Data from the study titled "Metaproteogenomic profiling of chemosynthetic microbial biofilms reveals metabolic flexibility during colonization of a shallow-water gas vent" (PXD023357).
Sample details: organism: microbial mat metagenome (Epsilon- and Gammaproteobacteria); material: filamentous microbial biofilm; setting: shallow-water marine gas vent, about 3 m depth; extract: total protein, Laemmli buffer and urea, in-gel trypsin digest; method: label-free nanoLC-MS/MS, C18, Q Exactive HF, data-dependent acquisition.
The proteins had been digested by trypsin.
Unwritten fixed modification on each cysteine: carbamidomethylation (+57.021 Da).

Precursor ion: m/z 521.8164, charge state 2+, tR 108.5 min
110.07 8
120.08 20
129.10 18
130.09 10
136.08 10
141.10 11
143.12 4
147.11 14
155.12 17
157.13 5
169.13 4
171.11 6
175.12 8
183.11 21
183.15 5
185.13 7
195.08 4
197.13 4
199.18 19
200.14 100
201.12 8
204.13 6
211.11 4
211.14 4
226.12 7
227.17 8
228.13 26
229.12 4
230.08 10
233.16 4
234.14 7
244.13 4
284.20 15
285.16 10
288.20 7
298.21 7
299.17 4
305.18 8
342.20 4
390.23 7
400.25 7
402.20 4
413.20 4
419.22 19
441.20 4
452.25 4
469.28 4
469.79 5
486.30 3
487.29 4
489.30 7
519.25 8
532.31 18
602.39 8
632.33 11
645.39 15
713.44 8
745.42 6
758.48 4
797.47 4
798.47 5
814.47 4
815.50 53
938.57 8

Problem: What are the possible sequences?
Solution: NIGLILNASK
Confidence: high
Other candidates: none found

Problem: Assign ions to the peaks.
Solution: y1-H2O 129.10 | y1-NH3 130.09 | int. IG-CO 143.12 | y1 147.11 | int. IG 171.11 | int. LI-CO 199.18 | a2 200.14 | b2-NH3 211.11 | int. LI 227.17 | b2 228.13 | y2 234.14 | int. IGL 284.20 | b3 285.16 | int. LNA 299.17 | y3 305.18 | y4-NH3 402.20 | y4 419.22 | y5 532.31 | y6 645.39 | y7 758.48 | y8-NH3 798.47 | y8 815.50

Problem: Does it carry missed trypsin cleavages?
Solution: Count: 0.

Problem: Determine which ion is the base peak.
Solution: Peak at m/z 200.14, assigned a2: the first 2 residues (NI), charge 1+, minus CO.

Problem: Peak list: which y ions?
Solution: y1, y2, y3, y4, y5, y6, y7 and y8.

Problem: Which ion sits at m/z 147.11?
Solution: m/z 147.11 represents y1, namely the last residue (K), charge 1+.